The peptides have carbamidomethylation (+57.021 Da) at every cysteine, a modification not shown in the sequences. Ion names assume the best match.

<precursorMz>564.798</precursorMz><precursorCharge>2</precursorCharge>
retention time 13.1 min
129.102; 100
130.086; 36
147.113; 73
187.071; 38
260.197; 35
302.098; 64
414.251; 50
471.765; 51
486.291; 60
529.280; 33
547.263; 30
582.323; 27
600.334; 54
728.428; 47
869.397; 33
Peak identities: y1-H2O+ at 129.102 | y1-NH3+ at 130.086 | y1+ at 147.113 | b2+ at 187.071 | y2+ at 260.197 | b3+ at 302.098 | y7++ at 414.251 | y8++ at 471.765 | y4+ at 486.291 | y9++ at 529.280 | y5-H2O+ at 582.323 | y5+ at 600.334 | y6+ at 728.428 | b8+ at 869.397
Interpretation: ADDVKNPELK (confidence 0.99)
Modifications: none; Monoisotopic mass: 1127.5823 Da; Backbone bonds with an ion: 8 of 9; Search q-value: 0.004; Neutral mass: 1127.581 Da

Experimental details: Sample conditions: material: biological traces on historical clothing; extract: SDS-PAGE single band, trypsin digest. Peptides were generated by digestion with trypsin. These spectra were measured on Orbitrap Astral.